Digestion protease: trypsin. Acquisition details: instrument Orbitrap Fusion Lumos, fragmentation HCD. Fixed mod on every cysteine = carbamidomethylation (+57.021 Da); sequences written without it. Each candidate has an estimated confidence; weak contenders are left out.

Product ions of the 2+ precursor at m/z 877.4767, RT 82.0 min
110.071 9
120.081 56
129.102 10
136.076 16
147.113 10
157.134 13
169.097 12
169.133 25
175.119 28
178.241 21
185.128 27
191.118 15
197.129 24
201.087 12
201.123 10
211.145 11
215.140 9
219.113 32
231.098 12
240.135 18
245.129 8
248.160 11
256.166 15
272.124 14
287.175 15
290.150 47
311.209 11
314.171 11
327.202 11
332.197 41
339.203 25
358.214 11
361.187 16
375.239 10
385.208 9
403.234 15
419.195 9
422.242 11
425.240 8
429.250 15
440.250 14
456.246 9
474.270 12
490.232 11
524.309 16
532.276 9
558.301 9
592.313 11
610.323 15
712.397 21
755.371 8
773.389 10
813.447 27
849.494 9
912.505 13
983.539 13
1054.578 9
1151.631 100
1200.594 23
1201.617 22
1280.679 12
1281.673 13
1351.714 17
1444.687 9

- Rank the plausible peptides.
  1. LAFAAEPAAVTSTYLTK [firm]

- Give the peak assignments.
  120.08 [imm(F)], 129.10 [y1-18], 136.08 [imm(Y)], 147.11 [y1], 157.13 [a2], 185.13 [b2], 240.14 [int PAA], 248.16 [y2], 272.12 [int AAE], 290.15 [int AFA], 332.20 [b3], 339.20 [int PAAV], 361.19 [int AFAA], 375.24 [a4], 403.23 [b4], 419.20 [int FAAE], 440.25 [int PAAVT], 474.27 [b5], 524.31 [y4], 912.51 [y8], 983.54 [y9], 1054.58 [y10], 1151.63 [y11], 1280.68 [y12], 1281.67 [y12 isotope], 1351.71 [y13]

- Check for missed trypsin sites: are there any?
  No.

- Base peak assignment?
  The peak at m/z 1151.631 is the ion y11, which here means the last 11 residues (PAAVTSTYLTK), charge 1+.